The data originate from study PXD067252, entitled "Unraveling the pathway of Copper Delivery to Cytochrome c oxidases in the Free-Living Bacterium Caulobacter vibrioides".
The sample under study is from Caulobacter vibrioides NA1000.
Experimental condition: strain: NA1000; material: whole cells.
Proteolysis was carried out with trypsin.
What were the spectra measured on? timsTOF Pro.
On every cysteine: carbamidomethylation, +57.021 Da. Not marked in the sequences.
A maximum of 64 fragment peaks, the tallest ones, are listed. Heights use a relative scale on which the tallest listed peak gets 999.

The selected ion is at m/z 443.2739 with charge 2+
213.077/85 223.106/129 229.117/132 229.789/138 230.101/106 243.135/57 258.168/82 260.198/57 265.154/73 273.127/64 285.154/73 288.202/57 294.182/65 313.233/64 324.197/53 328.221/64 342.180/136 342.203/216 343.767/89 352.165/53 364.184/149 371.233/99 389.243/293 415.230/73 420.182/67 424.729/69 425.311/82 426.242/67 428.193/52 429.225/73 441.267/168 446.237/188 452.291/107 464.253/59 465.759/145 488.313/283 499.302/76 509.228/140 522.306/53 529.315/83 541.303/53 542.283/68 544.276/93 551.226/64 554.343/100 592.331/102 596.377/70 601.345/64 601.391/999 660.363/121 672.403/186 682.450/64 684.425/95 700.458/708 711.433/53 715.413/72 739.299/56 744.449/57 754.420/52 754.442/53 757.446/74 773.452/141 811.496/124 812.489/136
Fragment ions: 260.198 = y2 +LK | 389.243 = y3 +E | 488.313 = y4 +V | 601.391 = y5 +L | 700.458 = y6 +V | 285.154 = b3 +GQV | 371.233 = y3-H2O | 682.450 = y6-H2O | 811.496 = y7-NH3 | 342.203 = internal-LVE
Candidate peptides:
1) GQVLVELK, near certain, 99%
Mods: none | Monoisotopic mass: 884.5331 Da | Mass error: +0.1 ppm | Matched intensity: 38% | Measured neutral mass: 884.533 Da | Order not shown by the fragments: G1-Q2, L7-K8
Likely also present: ITLLSPSR, 2+, precursor 443.77. Ions: 328.221 = b3 | 446.237 = y4 | 672.403 = y6 | 773.452 = y7